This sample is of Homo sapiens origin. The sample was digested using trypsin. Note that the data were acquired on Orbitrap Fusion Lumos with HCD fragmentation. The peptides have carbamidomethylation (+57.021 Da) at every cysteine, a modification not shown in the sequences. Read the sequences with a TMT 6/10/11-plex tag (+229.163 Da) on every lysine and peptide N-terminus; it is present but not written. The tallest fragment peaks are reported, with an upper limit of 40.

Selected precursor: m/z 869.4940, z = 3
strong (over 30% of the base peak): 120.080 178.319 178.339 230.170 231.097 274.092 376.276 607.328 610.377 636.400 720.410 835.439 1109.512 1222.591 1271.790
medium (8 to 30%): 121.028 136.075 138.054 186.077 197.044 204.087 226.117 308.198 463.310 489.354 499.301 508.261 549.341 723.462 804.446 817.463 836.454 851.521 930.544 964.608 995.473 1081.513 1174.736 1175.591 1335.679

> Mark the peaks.
  376.276 y1+
  463.310 y2+
  610.377 y3+
  723.462 y4+
  851.521 y5+
  964.608 y6+
  1174.736 y8+
  1271.790 y9+
  636.400 y9++
  508.261 b2+
  607.328 b3+
  720.410 b4+
  835.439 b5+
  995.473 b6+
  1109.512 b7+
  1222.591 b8+
  1335.679 b9+
  1081.513 a7+
  308.198 int(LPP)
  549.341 int(PPLLQ)
  120.080 imm(F)
  136.075 imm(Y)
  230.170 tag ion

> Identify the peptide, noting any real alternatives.
DYVLDCNILPPLLQLFSK (99%)

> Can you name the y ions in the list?
y1, y2, y3, y4, y5, y6, y8 and y9.

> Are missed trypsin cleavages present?
No site was missed.